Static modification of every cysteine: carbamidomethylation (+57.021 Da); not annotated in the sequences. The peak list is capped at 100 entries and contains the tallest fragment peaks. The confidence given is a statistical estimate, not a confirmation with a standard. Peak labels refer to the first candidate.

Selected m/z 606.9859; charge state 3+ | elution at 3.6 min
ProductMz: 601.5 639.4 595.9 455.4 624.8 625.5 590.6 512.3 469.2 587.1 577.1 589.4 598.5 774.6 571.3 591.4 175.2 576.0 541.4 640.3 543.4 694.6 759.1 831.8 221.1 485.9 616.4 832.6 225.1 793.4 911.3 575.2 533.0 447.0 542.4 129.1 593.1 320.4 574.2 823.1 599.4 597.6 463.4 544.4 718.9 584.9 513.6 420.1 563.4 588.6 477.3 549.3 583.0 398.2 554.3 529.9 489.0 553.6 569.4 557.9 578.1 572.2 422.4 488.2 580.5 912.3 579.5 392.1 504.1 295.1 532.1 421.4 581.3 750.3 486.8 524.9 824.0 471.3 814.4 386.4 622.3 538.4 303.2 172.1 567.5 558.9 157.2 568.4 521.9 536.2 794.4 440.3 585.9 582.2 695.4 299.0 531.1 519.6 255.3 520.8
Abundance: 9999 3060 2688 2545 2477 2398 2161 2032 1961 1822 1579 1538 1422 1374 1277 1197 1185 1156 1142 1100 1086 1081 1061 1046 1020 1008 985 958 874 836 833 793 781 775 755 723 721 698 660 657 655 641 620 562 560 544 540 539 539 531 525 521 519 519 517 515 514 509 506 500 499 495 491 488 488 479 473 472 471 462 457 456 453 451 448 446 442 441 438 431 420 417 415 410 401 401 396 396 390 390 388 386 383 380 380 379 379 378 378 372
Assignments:
175.2  y1+
471.3  y4+
639.4  y6+
455.4  y8++
624.8  y11++
469.2  y12+++
172.1  b3+
571.3  b6+
590.6  b11++
774.6  b15++
512.3  y9++ or y13+++
572.2  b6+ 13C
640.3  y6+ 13C
What it could be: {"GGGNERPQNNRPAAKPR": 0.99}
Molecular formula: C73H123N31O24; Monoisotopic mass: 1817.9357 Da; Error: +0.1 ppm; Protein: Protein YhgF (yhgF, P46837); Taxon: Escherichia coli; Measured neutral mass: 1817.936 Da; Order not fixed by the main ion series: N4-E5, P7-N9, N10-R11, P12-A13, A14-K15

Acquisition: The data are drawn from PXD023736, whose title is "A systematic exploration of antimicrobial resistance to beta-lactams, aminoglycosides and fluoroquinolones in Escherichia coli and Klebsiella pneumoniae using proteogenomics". The biological source of the sample is Escherichia coli. Experimental condition: material: cell pellet; medium: Mueller-Hinton II broth; time: overnight culture. enzyme=trypsin. MS2 spectra: HCD, acquired on Orbitrap Fusion Lumos. Fragment tolerance: 0.5 m/z.